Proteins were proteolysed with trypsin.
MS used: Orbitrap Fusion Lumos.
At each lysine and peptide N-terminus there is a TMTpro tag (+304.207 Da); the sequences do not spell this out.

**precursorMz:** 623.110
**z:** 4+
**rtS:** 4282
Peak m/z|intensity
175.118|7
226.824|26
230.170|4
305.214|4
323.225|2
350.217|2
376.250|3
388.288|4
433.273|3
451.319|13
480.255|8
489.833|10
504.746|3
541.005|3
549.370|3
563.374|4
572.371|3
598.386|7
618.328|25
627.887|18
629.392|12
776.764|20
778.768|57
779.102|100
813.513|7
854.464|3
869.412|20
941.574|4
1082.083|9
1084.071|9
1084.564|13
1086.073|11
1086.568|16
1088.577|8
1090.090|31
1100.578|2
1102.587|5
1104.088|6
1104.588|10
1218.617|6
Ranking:
#1 AGIKFEPIRPYEFTGR | 99%
Backbone bonds with an ion: 7 of 15 | Precursor neutral mass: 2488.411 Da | Residues the ladder does not order: I3-K4, F5-E6, P7-R9, P10-E12, F13-G15
What each peak is: [(618.328, "y10(2+)"), (869.412, "y7"), (627.887, "b6(2+)"), (489.833, "b4(2+)"), (480.255, "y4"), (175.118, "y1"), (1218.617, "y10-NH3"), (305.214, "cleaved tag"), (433.273, "b2"), (504.746, "y8-NH3(2+)"), (376.250, "b1"), (541.005, "b9(3+)")]